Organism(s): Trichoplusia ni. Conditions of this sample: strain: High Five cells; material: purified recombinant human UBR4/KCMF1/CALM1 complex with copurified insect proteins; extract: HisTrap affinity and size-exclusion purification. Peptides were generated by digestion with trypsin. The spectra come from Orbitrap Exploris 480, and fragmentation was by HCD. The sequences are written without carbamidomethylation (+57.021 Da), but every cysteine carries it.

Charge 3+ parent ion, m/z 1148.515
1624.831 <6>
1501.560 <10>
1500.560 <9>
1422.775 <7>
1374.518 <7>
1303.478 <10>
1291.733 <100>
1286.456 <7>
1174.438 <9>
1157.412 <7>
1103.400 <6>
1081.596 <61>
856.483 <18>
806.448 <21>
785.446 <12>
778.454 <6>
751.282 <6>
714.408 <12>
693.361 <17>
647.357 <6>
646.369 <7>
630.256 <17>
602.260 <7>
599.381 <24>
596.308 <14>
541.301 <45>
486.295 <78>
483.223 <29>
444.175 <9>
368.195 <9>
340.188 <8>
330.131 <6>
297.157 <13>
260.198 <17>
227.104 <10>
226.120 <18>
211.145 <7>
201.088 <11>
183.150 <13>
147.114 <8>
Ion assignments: {"y1": 147.114, "y2": 260.198, "y4": 486.295, "y5": 599.381, "y6": 714.408, "y7": 785.446, "y8": 856.483, "y10": 1081.596, "y10++": 541.301, "y12": 1291.733, "y12++": 646.369, "y13": 1422.775, "y15": 1624.831, "b2": 201.088, "b3": 330.131, "b4": 444.175, "b5": 630.256, "b9": 1103.400, "b10": 1174.438, "b11": 1303.478, "b12": 1374.518, "b10-NH3": 1157.412, "b11-NH3": 1286.456, "b14-H2O": 1500.560, "a5": 602.260, "int. PL-CO": 183.150, "int. PL": 211.145, "int. PQ": 226.120, "int. PE": 227.104, "int. PQA": 297.157, "int. IPE": 340.188, "int. PQAA": 368.195, "int. PQAAD": 483.223, "int. PQAADI": 596.308, "b14-H2O M+1": 1501.560}
Interpretation: AEENWN(deam)DENAEAGSMAVDSMPLPQAADIPEIK (0.55) / AEENWNDEN(deam)AEAGSMAVDSMPLPQAADIPEIK (0.40)
Same sequence; the site is what is uncertain.
Species: Trichoplusia ni